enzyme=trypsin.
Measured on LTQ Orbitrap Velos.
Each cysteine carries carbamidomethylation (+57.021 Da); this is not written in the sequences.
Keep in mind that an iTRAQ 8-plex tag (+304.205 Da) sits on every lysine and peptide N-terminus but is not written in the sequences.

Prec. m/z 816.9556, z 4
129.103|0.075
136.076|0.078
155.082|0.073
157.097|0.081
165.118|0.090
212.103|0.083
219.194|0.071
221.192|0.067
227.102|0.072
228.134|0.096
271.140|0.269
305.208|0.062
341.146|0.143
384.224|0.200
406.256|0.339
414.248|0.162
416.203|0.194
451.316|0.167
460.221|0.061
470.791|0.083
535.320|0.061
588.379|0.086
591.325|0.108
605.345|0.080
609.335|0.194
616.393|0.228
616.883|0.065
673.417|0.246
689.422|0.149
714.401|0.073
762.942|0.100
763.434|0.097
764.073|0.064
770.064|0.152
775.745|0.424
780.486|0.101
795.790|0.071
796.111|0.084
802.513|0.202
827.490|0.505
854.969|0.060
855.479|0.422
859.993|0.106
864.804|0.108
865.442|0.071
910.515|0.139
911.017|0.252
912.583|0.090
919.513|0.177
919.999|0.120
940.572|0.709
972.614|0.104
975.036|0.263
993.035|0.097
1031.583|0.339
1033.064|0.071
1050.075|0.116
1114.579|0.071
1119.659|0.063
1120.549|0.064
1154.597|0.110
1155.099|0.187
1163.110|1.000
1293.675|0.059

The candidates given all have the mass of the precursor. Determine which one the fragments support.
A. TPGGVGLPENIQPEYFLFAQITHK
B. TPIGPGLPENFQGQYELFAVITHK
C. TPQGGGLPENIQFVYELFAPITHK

TPIGPGLPENFQGQYELFAVITHK (B).

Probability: 0.99
Annotated peaks:
451.316  y1 +K
588.379  y2 +H
689.422  y3 +T
802.513  y4 +I
972.614  y6 +AV
616.883  y8^2 +LF
762.942  y10^2 +YE
855.479  y12^2 +GQ
919.513  y13^2 +Q
993.035  y14^2 +F
1050.075  y15^2 +N
1114.579  y16^2 +E
1163.110  y17^2 +P
775.745  y17^3
864.804  y20^3 +PGL
406.256  b1 +T
616.393  b3 +PI
673.417  b4 +G
827.490  b6 +PG
940.572  b7 +L
910.515  y13-18^2
1154.597  y17-17^2
912.583  a7
155.082  GP internal
212.103  GPG internal
227.102  PE internal
341.146  PEN internal
535.320  PIGPGL internal
136.076  imm Y
911.017  y13-18^2 iso1
1155.099  y17-17^2 iso1